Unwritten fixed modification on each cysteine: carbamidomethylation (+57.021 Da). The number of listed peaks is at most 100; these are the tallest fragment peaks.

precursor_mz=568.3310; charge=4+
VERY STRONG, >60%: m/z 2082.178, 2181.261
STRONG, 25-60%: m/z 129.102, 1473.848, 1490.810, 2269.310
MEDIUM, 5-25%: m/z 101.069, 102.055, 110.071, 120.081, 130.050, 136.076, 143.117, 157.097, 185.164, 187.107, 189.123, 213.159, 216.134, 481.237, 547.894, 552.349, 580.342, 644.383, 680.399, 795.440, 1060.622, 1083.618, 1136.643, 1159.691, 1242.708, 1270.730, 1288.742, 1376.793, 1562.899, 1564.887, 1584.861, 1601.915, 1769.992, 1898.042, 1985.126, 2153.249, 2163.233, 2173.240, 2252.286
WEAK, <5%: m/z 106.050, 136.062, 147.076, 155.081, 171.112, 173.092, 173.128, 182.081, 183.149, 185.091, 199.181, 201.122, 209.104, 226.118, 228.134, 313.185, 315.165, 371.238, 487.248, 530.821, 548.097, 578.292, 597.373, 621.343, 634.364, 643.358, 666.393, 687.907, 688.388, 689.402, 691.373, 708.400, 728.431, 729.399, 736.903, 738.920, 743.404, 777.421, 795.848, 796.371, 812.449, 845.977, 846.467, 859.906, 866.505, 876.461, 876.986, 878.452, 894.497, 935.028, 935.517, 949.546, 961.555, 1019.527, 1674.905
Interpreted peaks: 101.07 = imm Q, 120.08 = imm F, 157.10 = b3²⁺, 171.11 = y2-H2O, 185.09 = b2, 189.12 = y2, 313.19 = b3, 315.17 = internal-QSV, 552.35 = a6, 580.34 = b6, 634.36 = y18³⁺, 680.40 = y13-NH3²⁺, 691.37 = b7-NH3, 708.40 = b7, 777.42 = b8-H2O, 795.44 = b8, 845.98 = y16²⁺, 866.51 = a9, 894.50 = b9, 1376.79 = y13, 1562.90 = y15, 2082.18 = b20, 2153.25 = a21, 2163.23 = b21-H2O, 2173.24 = y21, 2181.26 = b21
Sequence: PSKGPLQSVQVFGRKKTATAVA
ID confidence: highly likely
Alternative assignments: none close
Modified residues: none
Mass error: +1.9 ppm
Intensity explained: 40%
From protein: Small ribosomal subunit protein uS9 (Rps16, P14131)
Species: Mus musculus
Order not shown by the fragments: P5-L6, Q10-A20

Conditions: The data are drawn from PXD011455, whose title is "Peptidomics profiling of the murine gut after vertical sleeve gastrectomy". The sample was sourced from Mus musculus. Conditions of this sample: extract: 80% acetonitrile supernatant, HLB solid phase extraction, reduced and alkylated peptides. The experiment did not involve protease digestion of the sample. Tandem mass spectra were obtained on Q Exactive.